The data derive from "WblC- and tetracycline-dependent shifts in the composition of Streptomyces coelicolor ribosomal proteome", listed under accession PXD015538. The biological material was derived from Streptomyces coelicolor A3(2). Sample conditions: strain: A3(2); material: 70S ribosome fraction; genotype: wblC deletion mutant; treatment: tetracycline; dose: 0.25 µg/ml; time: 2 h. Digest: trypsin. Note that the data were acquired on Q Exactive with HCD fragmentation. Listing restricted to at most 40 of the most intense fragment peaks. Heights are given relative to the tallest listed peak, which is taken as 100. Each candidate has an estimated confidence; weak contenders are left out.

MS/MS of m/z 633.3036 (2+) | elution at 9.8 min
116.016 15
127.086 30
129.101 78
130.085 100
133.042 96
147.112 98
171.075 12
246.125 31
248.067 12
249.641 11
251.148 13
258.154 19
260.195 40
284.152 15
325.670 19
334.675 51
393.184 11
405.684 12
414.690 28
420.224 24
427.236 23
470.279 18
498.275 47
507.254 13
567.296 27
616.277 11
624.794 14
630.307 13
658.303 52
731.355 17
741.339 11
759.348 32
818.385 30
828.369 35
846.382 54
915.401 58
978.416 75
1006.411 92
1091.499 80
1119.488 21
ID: (+57.02)-RVNAC(+57.02)TSC(+57.02)IK
Estimated confidence: 65%
Neutral mass: 1264.593 Da
Annotated peaks: 147.112 y1 +K, 260.195 y2 +I, 420.224 y3 +C(+57.02), 507.254 y4 +S, 427.236 b3 +(+57.02)-RVN, 498.275 b4 +A, 658.303 b5 +C(+57.02), 759.348 b6 +T, 846.382 b7 +S, 1006.411 b8 +C(+57.02), 1119.488 b9 +I, 129.101 y1-H2O, 130.085 y1-NH3, 741.339 b6-H2O, 828.369 b7-H2O, 414.690 b7-H2O(2+), 470.279 a4, 630.307 a5, 731.355 a6, 818.385 a7, 978.416 a8, 1091.499 a9, 624.794 prec-NH3(2+), 248.067 internal SC(+57.02), 133.042 imm(C(cam))